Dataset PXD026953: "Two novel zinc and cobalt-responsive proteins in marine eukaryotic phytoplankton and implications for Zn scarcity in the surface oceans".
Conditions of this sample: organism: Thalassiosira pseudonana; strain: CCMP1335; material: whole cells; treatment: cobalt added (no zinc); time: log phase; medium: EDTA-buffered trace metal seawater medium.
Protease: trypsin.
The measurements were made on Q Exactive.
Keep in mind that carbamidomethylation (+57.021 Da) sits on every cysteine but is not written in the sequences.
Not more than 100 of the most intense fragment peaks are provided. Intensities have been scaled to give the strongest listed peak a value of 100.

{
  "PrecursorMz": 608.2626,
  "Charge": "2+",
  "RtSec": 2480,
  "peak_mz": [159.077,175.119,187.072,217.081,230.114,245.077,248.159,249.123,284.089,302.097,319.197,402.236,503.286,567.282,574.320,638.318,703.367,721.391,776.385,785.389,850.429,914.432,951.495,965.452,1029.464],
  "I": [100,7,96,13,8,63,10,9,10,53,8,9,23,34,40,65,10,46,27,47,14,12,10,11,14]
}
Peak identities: y2 +TK = 248.159 | y3 +A = 319.197 | y5 +TM[Oxidation] = 567.282 | y6 +A = 638.318 | y7 +F = 785.389 | y8 +E = 914.432 | y9 +D = 1029.464 | b2 +DA = 187.072 | b3 +D = 302.097 | y4-CH4SO = 402.236 | y5-CH4SO = 503.286 | y6-CH4SO = 574.320 | y7-CH4SO = 721.391 | y8-CH4SO = 850.429 | b3-H2O = 284.089 | a2 = 159.077 | internal DE-CO = 217.081 | internal DE = 245.077
Proposed peptide: DADEFATM[Oxidation]ATK - 99%
Mods: oxidation on M8
Calculated monoisotopic mass: 1214.5125 Da
Mass error: -1.5 ppm
Bonds covered: 7 of 10
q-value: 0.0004
Observed mass: 1214.511 Da